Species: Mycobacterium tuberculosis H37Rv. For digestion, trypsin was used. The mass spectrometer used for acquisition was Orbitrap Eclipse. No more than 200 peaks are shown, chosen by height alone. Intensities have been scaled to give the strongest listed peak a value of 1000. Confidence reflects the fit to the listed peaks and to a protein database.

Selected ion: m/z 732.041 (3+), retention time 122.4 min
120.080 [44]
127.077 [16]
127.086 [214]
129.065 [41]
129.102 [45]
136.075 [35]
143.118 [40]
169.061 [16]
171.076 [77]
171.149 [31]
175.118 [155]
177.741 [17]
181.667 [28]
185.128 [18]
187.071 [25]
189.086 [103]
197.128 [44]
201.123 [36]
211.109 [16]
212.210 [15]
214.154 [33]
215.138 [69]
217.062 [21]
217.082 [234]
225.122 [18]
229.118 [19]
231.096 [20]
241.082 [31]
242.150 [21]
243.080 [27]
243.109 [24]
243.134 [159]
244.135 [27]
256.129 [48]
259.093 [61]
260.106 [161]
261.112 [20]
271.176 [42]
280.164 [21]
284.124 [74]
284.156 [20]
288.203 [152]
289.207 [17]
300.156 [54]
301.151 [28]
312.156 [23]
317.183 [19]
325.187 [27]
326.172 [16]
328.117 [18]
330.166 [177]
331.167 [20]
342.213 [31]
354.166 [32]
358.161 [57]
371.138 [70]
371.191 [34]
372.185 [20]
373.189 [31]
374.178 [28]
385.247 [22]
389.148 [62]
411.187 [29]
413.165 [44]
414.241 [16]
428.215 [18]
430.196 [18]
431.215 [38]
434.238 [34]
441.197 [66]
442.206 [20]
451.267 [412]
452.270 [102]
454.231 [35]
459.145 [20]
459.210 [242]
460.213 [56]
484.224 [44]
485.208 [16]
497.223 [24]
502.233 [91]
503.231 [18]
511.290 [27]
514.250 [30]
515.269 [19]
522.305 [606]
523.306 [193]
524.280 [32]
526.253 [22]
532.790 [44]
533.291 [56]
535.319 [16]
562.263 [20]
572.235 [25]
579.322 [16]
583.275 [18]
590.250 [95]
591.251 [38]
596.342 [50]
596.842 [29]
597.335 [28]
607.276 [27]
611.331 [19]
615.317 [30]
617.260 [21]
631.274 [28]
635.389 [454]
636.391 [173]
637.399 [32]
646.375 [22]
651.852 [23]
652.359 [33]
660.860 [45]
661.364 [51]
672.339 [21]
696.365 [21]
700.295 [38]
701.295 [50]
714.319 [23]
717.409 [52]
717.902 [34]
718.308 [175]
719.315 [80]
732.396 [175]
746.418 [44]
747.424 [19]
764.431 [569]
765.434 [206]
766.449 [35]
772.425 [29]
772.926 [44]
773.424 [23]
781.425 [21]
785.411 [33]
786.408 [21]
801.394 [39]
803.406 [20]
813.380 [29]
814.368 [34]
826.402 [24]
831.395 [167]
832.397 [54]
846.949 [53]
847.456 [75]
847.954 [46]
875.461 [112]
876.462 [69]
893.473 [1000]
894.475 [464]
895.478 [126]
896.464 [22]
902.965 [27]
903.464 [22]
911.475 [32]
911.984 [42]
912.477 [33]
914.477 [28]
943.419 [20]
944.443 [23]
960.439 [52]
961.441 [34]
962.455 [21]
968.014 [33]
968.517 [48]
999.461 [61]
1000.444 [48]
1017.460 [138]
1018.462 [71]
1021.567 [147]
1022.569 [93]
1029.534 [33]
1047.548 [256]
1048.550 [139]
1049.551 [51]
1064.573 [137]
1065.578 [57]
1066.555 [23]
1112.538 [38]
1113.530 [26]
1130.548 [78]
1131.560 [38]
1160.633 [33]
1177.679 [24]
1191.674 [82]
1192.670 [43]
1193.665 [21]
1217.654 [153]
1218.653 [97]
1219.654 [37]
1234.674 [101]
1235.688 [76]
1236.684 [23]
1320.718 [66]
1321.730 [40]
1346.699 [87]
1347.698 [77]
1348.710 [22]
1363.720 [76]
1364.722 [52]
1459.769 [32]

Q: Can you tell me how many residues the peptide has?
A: Number of residues: 18.

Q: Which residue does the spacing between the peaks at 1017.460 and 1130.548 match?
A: Subtraction gives 113.088, which matches the residue mass of leucine or isoleucine (L/I) (113.084).

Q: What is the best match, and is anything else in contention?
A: TDLEMQIEGLK[Carbamyl]EELAYLR
Est. probability: 90%
Alternatives: none found

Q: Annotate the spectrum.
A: immonium Y (136.075), int. EG-H2O (169.061), y1 (175.118), int. LA (185.128), int. EG (187.071), a2 (189.086), int. DL-CO (201.123), int. QI-CO (214.154), int. LE-CO (215.138), b2 (217.082), int. LE-H2O (225.122), int. DL (229.118), int. EE-CO (231.096), int. EE-H2O (241.082), int. QI (242.150), int. LE (243.134), int. LE iso1 (244.135), int. EE (259.093), int. MQ (260.106), int. MQ iso1 (261.112), y2-NH3 (271.176), y2 (288.203), y2 iso1 (289.207), int. IEG (300.156), int. K[Carbamyl]E (301.151), b3-H2O (312.156), b3 (330.166), b3 iso1 (331.167), int. GLK[Carbamyl] (342.213), int. DLE (358.161), int. EMQ-H2O (371.138), int. QIE (371.191), int. MQI (373.189), int. EMQ (389.148), int. QIEG (428.215), int. K[Carbamyl]EE (430.196), a4 (431.215), y3-NH3 (434.238), b4-H2O (441.197), y3 (451.267), y3 iso1 (452.270), b4 (459.210), b4 iso1 (460.213), int. LEMQ (502.233), y4 (522.305), y4 iso1 (523.306), y8-NH3^2+ (524.280), y8^2+ (532.790), y8^2+ iso1 (533.291), b5-H2O (572.235), b5 (590.250), b5 iso1 (591.251), y5 (635.389), y5 iso1 (636.391), y5 iso2 (637.399), b6-H2O (700.295), b6 (718.308), b6 iso1 (719.315), y6-H2O (746.418), y6-H2O iso1 (747.424), y6 (764.431), y6 iso1 (765.434), b7-H2O (813.380), b7-NH3 (814.368), b7 (831.395), b7 iso1 (832.397), y7-H2O (875.461), y7-H2O iso1 (876.462), y7 (893.473), y7 iso1 (894.475), y7 iso2 (895.478), b8 (960.439), b8 iso1 (961.441), b9 (1017.460), b9 iso1 (1018.462), y8-NH3 (1047.548), y8-NH3 iso1 (1048.550), y8-NH3 iso2 (1049.551), y8 (1064.573), y8 iso1 (1065.578), b10-H2O (1112.538), b10 (1130.548), b10 iso1 (1131.560), y9-NH3 (1160.633), y10-NH3 (1217.654), y10-NH3 iso1 (1218.653), y10-NH3 iso2 (1219.654), y10 (1234.674), y10 iso1 (1235.688), y10 iso2 (1236.684), y11-NH3 (1346.699), y11-NH3 iso1 (1347.698), y11-NH3 iso2 (1348.710), y11 (1363.720), y11 iso1 (1364.722), y12-NH3 (1459.769)